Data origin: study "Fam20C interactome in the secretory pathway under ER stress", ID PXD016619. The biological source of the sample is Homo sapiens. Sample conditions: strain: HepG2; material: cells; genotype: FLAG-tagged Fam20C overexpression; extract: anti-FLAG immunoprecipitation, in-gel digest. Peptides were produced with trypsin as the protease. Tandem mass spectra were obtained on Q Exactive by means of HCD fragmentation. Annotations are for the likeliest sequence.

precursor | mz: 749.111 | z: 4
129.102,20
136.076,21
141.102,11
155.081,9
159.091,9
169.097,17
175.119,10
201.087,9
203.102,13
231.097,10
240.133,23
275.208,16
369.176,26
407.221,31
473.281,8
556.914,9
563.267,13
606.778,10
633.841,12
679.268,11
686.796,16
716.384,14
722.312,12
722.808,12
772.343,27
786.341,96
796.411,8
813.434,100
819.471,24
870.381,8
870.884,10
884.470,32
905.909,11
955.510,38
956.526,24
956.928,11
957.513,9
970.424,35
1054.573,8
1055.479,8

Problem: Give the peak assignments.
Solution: 175.12 y(1) +R, 473.28 y(4) +AQV, 716.38 y(6) +GW, 813.43 y(7) +P, 407.22 y(7)++, 884.47 y(8) +A, 955.51 y(9) +A, 1054.57 y(10) +V, 563.27 b(11)++, 606.78 b(12)++ +S, 686.80 b(13)++ +C[+57.0215], 722.31 b(14)++ +A, 786.34 b(15)++ +Q, 556.91 b(16)+++ +P, 870.38 b(17)++ +A, 905.91 b(18)++ +A, 970.42 b(19)++ +E, 1055.48 b(21)++ +VA, 796.41 y(7)-NH3, 141.10 PA-CO internal, 155.08 PG internal, 169.10 PA internal, 201.09 AE internal, 240.13 PAA internal, 369.18 PAAE internal, 159.09 imm W, 722.81 b(14)++ isotope, 870.88 b(17)++ isotope

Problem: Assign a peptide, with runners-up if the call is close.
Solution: RGARPSGEPGC[+57.0215]SC[+57.0215]AQPAAEVAAPGWAQVR
Confidence: 0.99
Next best: none

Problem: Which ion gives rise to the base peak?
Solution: m/z 813.434 is due to y(7), that is, the last 7 residues (PGWAQVR), charge 1+.

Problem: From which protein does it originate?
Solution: Extracellular serine/threonine protein kinase FAM20C (FAM20C, Q8IXL6), residues 36 to 64.

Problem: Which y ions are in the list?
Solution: y1, y4, y6, y7, y8, y9 and y10.